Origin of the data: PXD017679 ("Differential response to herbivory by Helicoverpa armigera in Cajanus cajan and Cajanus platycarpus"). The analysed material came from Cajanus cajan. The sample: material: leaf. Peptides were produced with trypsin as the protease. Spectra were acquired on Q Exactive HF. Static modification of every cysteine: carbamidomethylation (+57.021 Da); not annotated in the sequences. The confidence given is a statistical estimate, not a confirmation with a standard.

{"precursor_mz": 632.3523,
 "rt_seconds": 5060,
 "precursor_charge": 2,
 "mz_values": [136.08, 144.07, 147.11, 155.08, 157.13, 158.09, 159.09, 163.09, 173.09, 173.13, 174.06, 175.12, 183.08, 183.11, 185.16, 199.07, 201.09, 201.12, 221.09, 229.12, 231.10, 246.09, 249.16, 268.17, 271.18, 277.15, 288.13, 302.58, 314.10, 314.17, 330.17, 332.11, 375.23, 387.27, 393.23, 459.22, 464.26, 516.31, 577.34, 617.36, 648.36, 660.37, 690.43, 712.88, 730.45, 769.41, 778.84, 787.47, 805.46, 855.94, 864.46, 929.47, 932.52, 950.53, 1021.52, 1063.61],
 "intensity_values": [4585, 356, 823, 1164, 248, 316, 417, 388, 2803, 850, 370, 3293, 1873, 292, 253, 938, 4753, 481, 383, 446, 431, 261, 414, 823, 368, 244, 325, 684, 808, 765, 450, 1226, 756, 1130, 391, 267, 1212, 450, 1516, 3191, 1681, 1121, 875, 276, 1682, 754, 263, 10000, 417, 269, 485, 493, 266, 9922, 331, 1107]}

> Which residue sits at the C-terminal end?
The residue is arginine (R).

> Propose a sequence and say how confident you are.
EAIYGLTEVLR [99%]

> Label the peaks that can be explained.
  136.08 imm. Y
  158.09 y1-NH3+
  173.09 a2+
  175.12 y1+
  183.08 b2-H2O+
  201.09 b2+
  201.12 int(EV-CO)
  221.09 int(YG)
  229.12 int(EV)
  231.10 int(TE)
  249.16 int(IY-CO)
  271.18 y2-NH3+
  277.15 int(IY)
  314.17 b3+
  330.17 int(TEV)
  387.27 y3+
  459.22 b4-H2O+
  516.31 y4+
  617.36 y5+
  730.45 y6+
  787.47 y7+
  932.52 y8-H2O+
  950.53 y8+
  1063.61 y9+